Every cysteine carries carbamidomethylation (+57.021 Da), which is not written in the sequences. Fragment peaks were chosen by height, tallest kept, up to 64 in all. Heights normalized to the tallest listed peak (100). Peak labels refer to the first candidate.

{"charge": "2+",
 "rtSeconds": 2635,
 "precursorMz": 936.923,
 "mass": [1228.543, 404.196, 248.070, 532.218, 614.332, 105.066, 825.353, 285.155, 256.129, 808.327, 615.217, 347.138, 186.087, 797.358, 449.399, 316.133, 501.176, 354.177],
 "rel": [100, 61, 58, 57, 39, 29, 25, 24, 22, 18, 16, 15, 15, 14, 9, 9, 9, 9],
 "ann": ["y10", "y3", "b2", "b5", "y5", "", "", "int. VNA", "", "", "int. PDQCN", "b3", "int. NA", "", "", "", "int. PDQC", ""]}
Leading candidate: SCVNAIPDQCNPLPCK (90%)
Chemical formula: C76H125N23O26S3; Share of listed intensity explained: 75%; Bond coverage: 6 of 15; Source protein: Vitamin K-dependent protein S (PROS1, A0A3Q2HAN3); Species: Equus caballus; Neutral mass: 1871.831 Da; Order taken from the database: S1-C2, N4-A5, P7-N11, P12-L13, P14-K16

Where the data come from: Biological source: Equus caballus. Recorded for this sample: material: synovial fluid; extract: ProteoMiner depleted. Peptides were produced with trypsin as the protease. Recorded on Q Exactive.